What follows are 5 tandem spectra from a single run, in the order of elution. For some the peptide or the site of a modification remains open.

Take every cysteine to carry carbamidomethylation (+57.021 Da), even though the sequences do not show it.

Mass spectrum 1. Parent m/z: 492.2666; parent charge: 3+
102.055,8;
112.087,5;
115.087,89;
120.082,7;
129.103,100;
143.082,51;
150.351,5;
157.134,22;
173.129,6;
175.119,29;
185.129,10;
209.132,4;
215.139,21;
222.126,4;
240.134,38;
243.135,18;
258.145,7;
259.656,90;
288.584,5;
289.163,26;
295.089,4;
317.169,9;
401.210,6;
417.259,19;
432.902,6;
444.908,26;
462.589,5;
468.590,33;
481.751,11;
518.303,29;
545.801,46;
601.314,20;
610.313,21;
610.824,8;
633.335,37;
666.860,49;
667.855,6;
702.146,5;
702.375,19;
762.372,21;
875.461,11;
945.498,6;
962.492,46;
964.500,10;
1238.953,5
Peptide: AALEKSLEDTKNR (prob. 0.99)
Modifications: none
Chemical formula: C61H107N19O23
Theoretical neutral mass: 1473.7787 Da
Precursor mass error: -0.5 ppm
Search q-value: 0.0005
Protein: Keratin, type I cytoskeletal 9 (KRT9, P35527)
Stretches of unproven order: none
Fragment assignments:
175.119	y1+
289.163	y2+
417.259	y3+
209.132	y3++
518.303	y4+
259.656	y4++
633.335	y5+
317.169	y5++
762.372	y6+
875.461	y7+
962.492	y8+
481.751	y8++
545.801	y9++
610.313	y10++
666.860	y11++
444.908	y11+++
702.375	y12++
468.590	y12+++
143.082	b2+
601.314	y10-H2O++
115.087	a2+
157.134	int. AL-CO
185.129	int. AL
215.139	int. LE-CO
240.134	int. EK-H2O
243.135	int. LE
258.145	int. EK
102.055	immonium E
112.087	immonium R-NH3

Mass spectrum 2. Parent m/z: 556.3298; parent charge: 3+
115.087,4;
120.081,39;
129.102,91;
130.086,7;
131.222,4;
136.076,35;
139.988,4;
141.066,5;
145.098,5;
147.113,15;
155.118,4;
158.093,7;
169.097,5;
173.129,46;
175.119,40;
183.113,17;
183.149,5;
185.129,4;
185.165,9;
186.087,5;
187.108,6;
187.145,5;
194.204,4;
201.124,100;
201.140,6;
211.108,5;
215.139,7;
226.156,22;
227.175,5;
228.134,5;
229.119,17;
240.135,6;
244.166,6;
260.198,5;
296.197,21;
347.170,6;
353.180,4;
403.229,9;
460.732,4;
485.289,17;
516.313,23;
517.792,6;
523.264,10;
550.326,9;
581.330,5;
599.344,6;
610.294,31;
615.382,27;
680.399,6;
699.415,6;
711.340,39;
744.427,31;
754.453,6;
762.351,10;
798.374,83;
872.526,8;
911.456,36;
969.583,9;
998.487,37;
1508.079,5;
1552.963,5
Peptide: not identified
A peptide near this m/z would explain some peaks: ISISTSGGSFR (2+), giving y1+ 175.119, b2+ 201.124, y5+ 523.264, y6+ 610.294, y7+ 711.340, y8+ 798.374, y9+ 911.456, y10+ 998.487

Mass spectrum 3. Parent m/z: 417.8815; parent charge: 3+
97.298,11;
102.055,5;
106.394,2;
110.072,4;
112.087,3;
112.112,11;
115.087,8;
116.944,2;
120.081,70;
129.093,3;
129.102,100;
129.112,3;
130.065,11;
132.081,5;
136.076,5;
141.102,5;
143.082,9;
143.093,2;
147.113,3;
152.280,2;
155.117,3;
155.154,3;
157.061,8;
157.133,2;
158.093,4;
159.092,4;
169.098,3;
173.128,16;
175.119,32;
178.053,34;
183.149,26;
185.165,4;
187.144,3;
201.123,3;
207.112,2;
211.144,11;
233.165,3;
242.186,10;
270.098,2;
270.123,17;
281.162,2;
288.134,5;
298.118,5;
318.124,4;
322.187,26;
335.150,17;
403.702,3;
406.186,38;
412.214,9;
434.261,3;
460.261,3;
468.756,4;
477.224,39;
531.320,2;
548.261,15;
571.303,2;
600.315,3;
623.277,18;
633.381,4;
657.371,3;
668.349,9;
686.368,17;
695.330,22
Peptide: EWIKFAAACR (prob. 0.99)
Modifications: only the fixed ones
Chemical formula: C57H86N16O14S
Theoretical neutral mass: 1250.6230 Da
Precursor mass error: -0.3 ppm
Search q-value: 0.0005
Protein: Desmoglein-1 (DSG1, Q02413)
Stretches of unproven order: E1-W2
Fragment assignments:
175.119	y1+
335.150	y2+
406.186	y3+
477.224	y4+
548.261	y5+
695.330	y6+
412.214	y7++
468.756	y8++
158.093	y1-NH3+
318.124	y2-NH3+
403.702	y7-NH3++
298.118	b2-H2O+
686.368	b5-H2O+
102.055	a1+
288.134	a2+
115.087	int. AA-CO
143.082	int. AA
242.186	int. IK
112.087	immonium R-NH3
120.081	immonium F
129.112	immonium R
159.092	immonium W

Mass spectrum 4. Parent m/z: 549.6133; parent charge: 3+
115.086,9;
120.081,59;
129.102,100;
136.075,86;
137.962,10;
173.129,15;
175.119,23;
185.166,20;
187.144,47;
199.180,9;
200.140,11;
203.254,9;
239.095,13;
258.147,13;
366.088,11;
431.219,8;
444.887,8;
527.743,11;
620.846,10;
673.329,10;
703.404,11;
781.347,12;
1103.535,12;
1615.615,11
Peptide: no peptide assigned

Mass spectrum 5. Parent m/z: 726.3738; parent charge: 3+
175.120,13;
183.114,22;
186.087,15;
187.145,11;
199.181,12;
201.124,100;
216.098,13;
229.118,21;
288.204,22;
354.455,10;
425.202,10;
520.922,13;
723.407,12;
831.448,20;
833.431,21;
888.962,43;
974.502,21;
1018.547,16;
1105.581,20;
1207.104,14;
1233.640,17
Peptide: unassigned

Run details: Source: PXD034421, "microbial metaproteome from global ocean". The sample originates from Escherichia coli. The sample: material: seawater plankton. Proteolysis was carried out with trypsin. Note that the instrument was Q Exactive.